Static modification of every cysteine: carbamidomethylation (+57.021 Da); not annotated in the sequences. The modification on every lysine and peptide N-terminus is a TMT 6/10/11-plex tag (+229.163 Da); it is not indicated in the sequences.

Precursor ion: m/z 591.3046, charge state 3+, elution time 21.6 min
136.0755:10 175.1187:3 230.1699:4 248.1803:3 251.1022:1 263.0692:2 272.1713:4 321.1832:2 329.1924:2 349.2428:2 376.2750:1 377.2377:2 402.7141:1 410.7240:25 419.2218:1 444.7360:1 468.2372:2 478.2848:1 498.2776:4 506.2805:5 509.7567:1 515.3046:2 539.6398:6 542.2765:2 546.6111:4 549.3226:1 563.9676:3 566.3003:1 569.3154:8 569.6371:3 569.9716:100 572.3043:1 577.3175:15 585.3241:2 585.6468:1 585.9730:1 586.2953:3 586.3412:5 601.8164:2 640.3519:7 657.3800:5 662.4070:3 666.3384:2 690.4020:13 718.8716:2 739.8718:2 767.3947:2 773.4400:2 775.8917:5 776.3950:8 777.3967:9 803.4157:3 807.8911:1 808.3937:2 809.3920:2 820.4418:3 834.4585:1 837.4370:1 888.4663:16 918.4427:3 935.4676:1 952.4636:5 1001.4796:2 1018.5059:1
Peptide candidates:
#1 FEALM[Oxidation]DYAASRPR [0.99]
Chemical formula: C75[13C]4H123N20[15N]O23S; Bond coverage: 11 of 12; Precursor neutral mass: 1770.892 Da; Order not shown by the fragments: S10-R11
Peak assignments:
| m/z | ion |
|---|---|
| 136.0755 | Imm-Y |
| 175.1187 | y1 |
| 230.1699 | cleaved tag |
| 272.1713 | y2 |
| 329.1924 | y6^2 |
| 349.2428 | a1 |
| 377.2377 | b1 |
| 410.7240 | y7^2 |
| 468.2372 | y8^2 |
| 478.2848 | a2 |
| 498.2776 | y4-17 |
| 506.2805 | b2 |
| 515.3046 | y4 |
| 549.3226 | a3 |
| 569.3154 | y5-17 |
| 569.9716 | precursor-64^3 |
| 577.3175 | b3 |
| 586.3412 | y5 |
| 640.3519 | y6-17 |
| 657.3800 | y6 |
| 662.4070 | a4 |
| 690.4020 | b4 |
| 773.4400 | b5-64 |
| 803.4157 | y7-17 |
| 820.4418 | y7 |
| 837.4370 | b5 |
| 888.4663 | b6-64 |
| 918.4427 | y8-17 |
| 935.4676 | y8 |
| 952.4636 | b6 |
| 1018.5059 | y9-64 |

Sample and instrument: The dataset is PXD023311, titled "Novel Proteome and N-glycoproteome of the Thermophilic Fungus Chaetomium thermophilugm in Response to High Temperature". The biological source of the sample is Thermochaetoides thermophila. Digestion was done with trypsin. Run on Q Exactive Plus, fragmented with HCD.